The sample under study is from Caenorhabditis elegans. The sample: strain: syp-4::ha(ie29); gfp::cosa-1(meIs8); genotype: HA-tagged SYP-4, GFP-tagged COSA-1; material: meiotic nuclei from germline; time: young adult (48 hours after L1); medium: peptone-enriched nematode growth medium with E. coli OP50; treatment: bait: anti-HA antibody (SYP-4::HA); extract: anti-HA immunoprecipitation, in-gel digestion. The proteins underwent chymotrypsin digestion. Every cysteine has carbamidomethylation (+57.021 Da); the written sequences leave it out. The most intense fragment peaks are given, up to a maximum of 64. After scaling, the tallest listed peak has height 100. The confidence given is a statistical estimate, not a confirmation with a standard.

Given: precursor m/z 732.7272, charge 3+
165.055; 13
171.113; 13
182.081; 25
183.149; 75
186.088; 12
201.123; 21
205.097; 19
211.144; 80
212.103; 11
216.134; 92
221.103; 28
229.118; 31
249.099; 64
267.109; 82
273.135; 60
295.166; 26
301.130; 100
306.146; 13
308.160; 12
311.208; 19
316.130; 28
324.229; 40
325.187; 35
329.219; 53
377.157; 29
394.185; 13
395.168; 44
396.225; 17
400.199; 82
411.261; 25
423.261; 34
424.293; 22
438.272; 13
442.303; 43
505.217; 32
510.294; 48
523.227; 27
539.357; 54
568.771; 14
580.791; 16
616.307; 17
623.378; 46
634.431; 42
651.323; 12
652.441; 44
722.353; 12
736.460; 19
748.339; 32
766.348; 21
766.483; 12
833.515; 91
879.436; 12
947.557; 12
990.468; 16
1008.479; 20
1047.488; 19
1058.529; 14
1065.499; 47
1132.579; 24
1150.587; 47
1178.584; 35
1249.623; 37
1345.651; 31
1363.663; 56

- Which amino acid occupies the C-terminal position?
  Tyrosine (Y)

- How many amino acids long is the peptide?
  A total of 19 residues.

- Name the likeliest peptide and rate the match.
  1. EHQQKDLEGLANPIISKLY	0.99

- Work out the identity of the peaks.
  171.113 → internal GL
182.081 → y1
183.149 → internal PI-CO
186.088 → internal AN
201.123 → internal IS
211.144 → internal PI
212.103 → internal NP
216.134 → internal SK
229.118 → internal DL
249.099 → b2-H2O
267.109 → b2
295.166 → y2
311.208 → internal ISK-H2O
324.229 → internal PII
325.187 → internal NPI
329.219 → internal ISK
377.157 → b3-H2O
394.185 → internal HQQ
395.168 → b3
396.225 → internal LANP
411.261 → internal PIIS
423.261 → y3
438.272 → internal NPII
442.303 → internal IISK
505.217 → b4-H2O
510.294 → y4
523.227 → b4
539.357 → internal PIISK
580.791 → b10-H2O++
616.307 → b11-H2O++
623.378 → y5
651.323 → b5
652.441 → internal PIISKL
722.353 → b13-NH3++
736.460 → y6
748.339 → b6-H2O
766.348 → b6
833.515 → y7
879.436 → b7
947.557 → y8
990.468 → b8-H2O
1008.479 → b8
1047.488 → b9-H2O
1065.499 → b9
1150.587 → a10
1178.584 → b10
1249.623 → b11
1345.651 → b12-H2O
1363.663 → b12

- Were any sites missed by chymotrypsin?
  Yes, 3: after L7, L10 and L18.

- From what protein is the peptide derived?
  Heat shock protein hsp-1 (hsp-1, P09446), residues 594 to 612.

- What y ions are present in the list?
  y1, y2, y3, y4, y5, y6, y7 and y8.

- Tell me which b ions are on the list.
  b2, b3, b4, b5, b6, b7, b8, b9, b10, b11 and b12.